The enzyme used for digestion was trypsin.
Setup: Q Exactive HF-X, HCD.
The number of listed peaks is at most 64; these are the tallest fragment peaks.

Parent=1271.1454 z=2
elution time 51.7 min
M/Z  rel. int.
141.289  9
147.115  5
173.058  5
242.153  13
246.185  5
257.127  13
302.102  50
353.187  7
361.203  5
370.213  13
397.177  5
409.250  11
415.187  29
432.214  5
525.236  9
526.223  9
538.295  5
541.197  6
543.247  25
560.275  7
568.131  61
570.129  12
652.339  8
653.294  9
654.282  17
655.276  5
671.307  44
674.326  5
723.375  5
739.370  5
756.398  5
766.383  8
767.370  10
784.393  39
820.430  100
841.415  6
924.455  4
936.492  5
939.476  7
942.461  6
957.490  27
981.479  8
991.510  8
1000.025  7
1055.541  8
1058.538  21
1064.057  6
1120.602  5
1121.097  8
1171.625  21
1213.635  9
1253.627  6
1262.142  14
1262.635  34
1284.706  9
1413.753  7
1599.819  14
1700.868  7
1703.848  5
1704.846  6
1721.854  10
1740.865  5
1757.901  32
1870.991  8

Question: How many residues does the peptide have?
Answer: The peptide has 23 residues.

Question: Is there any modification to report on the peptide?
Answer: No, none to report.

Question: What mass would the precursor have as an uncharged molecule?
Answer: 2540.276 Da; that is (m/z − 1.00728) times 2.

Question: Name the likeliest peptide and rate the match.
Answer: DGELQQIGTGEEILTHPANEYVK (99%)

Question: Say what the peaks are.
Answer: 147.12 y1, 173.06 b2, 242.15 int. LQ, 246.19 y2, 257.13 int. QQ, 302.10 b3, 370.21 int. LQQ, 397.18 b4-H2O, 409.25 y3, 415.19 b4, 525.24 b5-H2O, 526.22 b5-NH3, 538.30 y4, 543.25 b5, 652.34 y5, 653.29 b6-H2O, 654.28 b6-NH3, 671.31 b6, 674.33 int. PANEYV, 723.38 y6, 756.40 a7, 766.38 b7-H2O, 767.37 b7-NH3, 784.39 b7, 820.43 y7, 841.42 b8, 924.46 b9-H2O, 939.48 y8-H2O, 942.46 b9, 957.49 y8, 981.48 b10-H2O, 991.51 y18-NH3++, 1000.03 y18++, 1055.54 y19-NH3++, 1058.54 y9, 1064.06 y19++, 1120.60 y20++, 1121.10 y20++ isotope, 1171.63 y10, 1213.64 y22++, 1262.14 prec-H2O++, 1262.64 prec-NH3++, 1284.71 y11, 1413.75 y12, 1599.82 y14, 1700.87 y15, 1703.85 b16-H2O, 1704.85 b16-H2O isotope, 1721.85 b16, 1740.87 y16-NH3, 1757.90 y16, 1870.99 y17

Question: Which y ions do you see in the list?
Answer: y1, y2, y3, y4, y5, y6, y7, y8, y9, y10, y11, y12, y14, y15, y16, y17, y18, y19, y20 and y22.